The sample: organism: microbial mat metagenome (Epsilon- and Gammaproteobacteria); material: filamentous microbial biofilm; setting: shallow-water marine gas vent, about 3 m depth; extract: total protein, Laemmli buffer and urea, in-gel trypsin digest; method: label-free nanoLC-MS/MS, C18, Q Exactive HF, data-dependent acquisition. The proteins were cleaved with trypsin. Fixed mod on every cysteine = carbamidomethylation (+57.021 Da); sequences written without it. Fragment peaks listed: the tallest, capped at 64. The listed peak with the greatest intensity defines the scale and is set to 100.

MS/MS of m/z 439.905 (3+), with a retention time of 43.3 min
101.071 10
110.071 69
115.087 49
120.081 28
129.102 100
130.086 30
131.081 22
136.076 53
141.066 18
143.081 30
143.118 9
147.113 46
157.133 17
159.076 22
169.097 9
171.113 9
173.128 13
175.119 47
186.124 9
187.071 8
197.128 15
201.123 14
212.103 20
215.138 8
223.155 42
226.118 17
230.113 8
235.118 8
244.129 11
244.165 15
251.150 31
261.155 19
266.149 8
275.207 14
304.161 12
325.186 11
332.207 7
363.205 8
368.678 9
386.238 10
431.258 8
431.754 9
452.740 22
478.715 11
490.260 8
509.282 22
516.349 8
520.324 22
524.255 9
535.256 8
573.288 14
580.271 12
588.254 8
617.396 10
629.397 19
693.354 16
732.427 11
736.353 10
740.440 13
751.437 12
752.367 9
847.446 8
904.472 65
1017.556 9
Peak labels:
- 129.102: y1-H2O
- 904.472: y8
- 115.087: a2
- 147.113: y1
- 130.086: y1-NH3
- 143.081: b2
- 452.740: y8^2
- 509.282: y9^2
- 212.103: int(AAS-H2O)
- 275.207: y2
- 732.427: y6
- 617.396: y5
- 101.071: imm Q
- 386.238: y3-NH3
- 186.124: a3
- 1017.556: y9
- 847.446: y7
- 230.113: int(AAS)
- 516.349: y4
Peptide call: AAASIGDDTLQKK
Est. probability: 0.95
PTMs: none
Calculated mass: 1316.6936 Da
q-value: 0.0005